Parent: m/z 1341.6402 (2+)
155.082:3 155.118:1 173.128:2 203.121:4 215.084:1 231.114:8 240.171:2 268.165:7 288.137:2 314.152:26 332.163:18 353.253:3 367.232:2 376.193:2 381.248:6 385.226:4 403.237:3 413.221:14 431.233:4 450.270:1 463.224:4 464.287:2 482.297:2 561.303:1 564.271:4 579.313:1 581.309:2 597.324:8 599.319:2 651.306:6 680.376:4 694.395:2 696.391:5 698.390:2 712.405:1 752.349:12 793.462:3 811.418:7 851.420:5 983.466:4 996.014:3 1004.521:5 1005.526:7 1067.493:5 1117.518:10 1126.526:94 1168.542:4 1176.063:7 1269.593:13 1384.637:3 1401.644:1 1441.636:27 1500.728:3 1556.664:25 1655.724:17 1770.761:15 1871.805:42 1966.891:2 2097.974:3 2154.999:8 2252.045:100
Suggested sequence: VMTVPGIITDVDGDTTSEVTSTSGGSR [almost certain, 99%]
Modifications: none; Molecular formula: C109H184N30O46S; Calculated monoisotopic mass: 2681.2702 Da; Precursor mass error: -1.6 ppm; Intensity explained: 89%; Cleavages seen: 20 of 26; Precursor neutral mass: 2681.266 Da
Labelled peaks: 376.193 -> y4, 463.224 -> y5, 564.271 -> y6, 651.306 -> y7, 752.349 -> y8, 851.420 -> y9, 1067.493 -> y11, 1168.542 -> y12, 1269.593 -> y13, 1441.636 -> y15, 1556.664 -> y16, 1655.724 -> y17, 1770.761 -> y18, 1871.805 -> y19, 2097.974 -> y21, 2154.999 -> y22, 2252.045 -> y23, 1126.526 -> y23^2+, 1176.063 -> y24^2+, 231.114 -> b2, 332.163 -> b3, 431.233 -> b4, 698.390 -> b7, 1966.891 -> y20-H2O, 1117.518 -> y23-H2O^2+, 314.152 -> b3-H2O, 413.221 -> b4-H2O, 680.376 -> b7-H2O, 793.462 -> b8-H2O, 203.121 -> a2, 403.237 -> a4, 155.082 -> internal PG, 268.165 -> internal PGI, 367.232 -> internal VPGI, 381.248 -> internal PGII, 482.297 -> internal PGIIT, 597.324 -> internal PGIITD

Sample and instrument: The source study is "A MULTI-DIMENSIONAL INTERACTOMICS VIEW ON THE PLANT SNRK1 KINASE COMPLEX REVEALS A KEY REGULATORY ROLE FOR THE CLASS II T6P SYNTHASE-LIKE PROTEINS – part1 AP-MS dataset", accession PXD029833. organism=Arabidopsis thaliana. GSrhino tag affinity purification on IgG magnetic beads from total protein extracts (some with DSP cross-linking or digitonin, or TAP), on-bead or in-solution Trypsin/Lys-C digestion, label-free LC-MS/MS on LTQ Orbitrap Velos or Q Exactive. Cleavage enzyme: trypsin.